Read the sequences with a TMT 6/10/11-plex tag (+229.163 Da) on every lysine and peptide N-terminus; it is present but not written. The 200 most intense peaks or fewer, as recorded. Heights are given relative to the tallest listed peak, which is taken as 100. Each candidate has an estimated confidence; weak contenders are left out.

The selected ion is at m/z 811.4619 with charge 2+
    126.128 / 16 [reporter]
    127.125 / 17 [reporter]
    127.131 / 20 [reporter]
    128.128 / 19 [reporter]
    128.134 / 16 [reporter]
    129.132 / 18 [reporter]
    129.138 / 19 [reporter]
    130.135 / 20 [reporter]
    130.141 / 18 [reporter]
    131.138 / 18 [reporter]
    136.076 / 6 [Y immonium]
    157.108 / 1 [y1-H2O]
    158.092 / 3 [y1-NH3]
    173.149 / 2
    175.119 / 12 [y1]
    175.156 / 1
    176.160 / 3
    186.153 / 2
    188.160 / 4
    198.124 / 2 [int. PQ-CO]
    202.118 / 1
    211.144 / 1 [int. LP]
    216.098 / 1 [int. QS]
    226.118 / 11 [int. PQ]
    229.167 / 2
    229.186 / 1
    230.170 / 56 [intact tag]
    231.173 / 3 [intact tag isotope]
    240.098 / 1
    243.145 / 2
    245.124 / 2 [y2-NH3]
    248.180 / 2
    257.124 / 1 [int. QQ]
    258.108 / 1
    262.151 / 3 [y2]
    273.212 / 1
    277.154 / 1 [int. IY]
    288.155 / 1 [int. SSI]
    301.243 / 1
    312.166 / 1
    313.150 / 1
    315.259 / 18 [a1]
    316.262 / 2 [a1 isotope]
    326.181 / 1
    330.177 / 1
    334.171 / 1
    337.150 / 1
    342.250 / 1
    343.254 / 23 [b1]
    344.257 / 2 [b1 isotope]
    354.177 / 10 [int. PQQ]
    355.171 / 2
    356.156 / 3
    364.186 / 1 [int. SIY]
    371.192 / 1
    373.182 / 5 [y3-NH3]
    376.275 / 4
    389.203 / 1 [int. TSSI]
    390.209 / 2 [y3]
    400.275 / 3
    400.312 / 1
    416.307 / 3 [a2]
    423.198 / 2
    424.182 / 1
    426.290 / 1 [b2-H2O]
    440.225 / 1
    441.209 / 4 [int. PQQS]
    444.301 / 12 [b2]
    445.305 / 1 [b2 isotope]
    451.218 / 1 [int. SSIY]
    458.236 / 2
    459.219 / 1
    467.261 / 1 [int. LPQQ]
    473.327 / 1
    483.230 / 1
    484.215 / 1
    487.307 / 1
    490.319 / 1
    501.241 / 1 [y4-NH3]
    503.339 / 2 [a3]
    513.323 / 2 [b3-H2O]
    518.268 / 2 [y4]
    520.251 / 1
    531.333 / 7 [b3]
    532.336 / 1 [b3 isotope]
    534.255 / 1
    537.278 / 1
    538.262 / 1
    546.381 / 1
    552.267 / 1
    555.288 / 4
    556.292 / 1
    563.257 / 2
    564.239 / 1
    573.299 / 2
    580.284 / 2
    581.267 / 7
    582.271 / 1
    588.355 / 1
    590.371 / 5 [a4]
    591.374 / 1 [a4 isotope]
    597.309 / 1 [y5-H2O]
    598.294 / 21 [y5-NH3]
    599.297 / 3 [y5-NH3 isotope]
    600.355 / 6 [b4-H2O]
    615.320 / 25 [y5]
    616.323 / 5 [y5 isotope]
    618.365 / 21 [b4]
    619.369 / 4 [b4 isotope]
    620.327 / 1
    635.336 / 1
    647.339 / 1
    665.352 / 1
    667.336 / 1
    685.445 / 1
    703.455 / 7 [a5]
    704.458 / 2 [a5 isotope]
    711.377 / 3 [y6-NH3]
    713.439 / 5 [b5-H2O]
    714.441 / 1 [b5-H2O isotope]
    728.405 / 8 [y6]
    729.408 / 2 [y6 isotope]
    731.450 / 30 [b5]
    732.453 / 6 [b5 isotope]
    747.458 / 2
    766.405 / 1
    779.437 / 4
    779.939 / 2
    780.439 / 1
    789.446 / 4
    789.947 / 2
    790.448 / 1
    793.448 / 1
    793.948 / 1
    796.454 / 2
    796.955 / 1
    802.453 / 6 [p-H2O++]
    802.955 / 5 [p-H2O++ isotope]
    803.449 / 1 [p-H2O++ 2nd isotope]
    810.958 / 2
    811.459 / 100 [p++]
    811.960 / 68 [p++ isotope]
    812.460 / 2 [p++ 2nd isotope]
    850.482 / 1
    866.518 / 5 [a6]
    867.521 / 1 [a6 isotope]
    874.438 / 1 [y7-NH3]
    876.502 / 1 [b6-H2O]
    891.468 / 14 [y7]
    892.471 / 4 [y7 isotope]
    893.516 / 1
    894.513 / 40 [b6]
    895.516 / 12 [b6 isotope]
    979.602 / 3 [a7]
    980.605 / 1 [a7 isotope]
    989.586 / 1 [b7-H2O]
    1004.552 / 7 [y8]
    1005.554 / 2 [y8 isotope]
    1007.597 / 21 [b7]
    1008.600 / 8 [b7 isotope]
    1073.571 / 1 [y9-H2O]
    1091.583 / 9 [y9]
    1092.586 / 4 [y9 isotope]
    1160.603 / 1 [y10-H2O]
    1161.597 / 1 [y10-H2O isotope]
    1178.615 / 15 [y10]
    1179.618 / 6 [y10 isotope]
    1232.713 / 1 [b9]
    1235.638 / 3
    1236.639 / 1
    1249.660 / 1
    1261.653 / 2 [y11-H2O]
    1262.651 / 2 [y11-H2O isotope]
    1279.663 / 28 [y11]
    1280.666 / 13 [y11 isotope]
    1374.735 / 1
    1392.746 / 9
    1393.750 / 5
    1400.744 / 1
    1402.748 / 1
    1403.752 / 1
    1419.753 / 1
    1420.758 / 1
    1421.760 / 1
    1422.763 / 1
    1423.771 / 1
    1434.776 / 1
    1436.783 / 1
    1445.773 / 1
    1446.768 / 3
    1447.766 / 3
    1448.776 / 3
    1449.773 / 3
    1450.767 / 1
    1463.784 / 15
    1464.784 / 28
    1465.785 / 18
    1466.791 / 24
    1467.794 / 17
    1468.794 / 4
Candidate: LTSSIYLPQQSR
Confidence: 99%
Modifications: only the fixed ones | Bonds covered: 11 of 11 | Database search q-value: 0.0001 | Protein match: Rabconnectin-3B, isoform A (Rbcn-3B, Q9W543) | Taxon: Drosophila melanogaster | Measured neutral mass: 1620.909 Da

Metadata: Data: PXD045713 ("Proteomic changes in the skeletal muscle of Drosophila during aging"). The sample material stems from Drosophila melanogaster. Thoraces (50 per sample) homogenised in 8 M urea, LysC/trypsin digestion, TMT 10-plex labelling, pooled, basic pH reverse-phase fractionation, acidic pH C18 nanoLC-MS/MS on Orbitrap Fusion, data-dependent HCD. Recorded for this sample: run type: fraction series; strain: w1118; material: thorax (skeletal muscle), male; mixed conditions: age 1 week and 8 weeks; fraction: 6. Proteins were cut into peptides with trypsin. How were the spectra acquired? On Orbitrap Fusion, using HCD.